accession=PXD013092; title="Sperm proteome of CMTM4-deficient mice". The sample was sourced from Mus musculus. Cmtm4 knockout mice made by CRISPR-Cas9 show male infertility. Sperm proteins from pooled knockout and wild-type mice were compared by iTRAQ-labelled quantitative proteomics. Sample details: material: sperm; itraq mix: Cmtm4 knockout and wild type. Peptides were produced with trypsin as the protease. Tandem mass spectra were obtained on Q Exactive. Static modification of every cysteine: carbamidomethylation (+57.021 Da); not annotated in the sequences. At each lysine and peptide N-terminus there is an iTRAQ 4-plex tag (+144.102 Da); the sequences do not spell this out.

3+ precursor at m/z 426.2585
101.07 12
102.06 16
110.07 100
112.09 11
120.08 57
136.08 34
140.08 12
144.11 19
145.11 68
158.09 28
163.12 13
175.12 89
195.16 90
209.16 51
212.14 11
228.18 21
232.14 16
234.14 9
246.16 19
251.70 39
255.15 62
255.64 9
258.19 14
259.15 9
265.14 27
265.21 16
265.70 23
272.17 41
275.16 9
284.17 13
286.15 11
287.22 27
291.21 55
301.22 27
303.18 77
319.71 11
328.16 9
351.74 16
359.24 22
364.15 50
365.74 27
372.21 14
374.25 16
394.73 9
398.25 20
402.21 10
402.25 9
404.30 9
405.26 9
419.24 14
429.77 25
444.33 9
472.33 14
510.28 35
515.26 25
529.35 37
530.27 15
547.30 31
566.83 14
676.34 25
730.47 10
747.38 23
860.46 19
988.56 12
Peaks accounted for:
* 175.12 = y1 +R
* 272.17 = y2 +P
* 419.24 = y3 +F
* 547.30 = y4 +Q
* 676.34 = y5 +E
* 747.38 = y6 +A
* 860.46 = y7 +L
* 209.16 = b1^2 +K
* 265.70 = b2^2 +L
* 301.22 = b3^2 +A
* 730.47 = b4 +E
* 365.74 = b4^2
* 429.77 = b5^2 +Q
* 158.09 = y1-NH3
* 255.15 = y2-NH3
* 402.21 = y3-NH3
* 530.27 = y4-NH3
* 101.07 = Q immonium
* 102.06 = E immonium
* 112.09 = R-NH3 immonium
* 120.08 = F immonium
* 145.11 = cleaved tag
Proposed sequence: KLAEQFPR
Match confidence: confident, 99%
PTMs: only the fixed ones | Formula: C53[13C]6H97N15[15N]2O14 | Calculated mass: 1275.7543 Da | Bonds covered: 7 of 7 | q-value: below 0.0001 | Source protein: Transcription factor BTF3 homolog 4 (Btf3l4, Q9CQH7) | Position in protein: 115-122 | Precursor neutral mass: 1275.754 Da | Order not fixed by the main ion series: none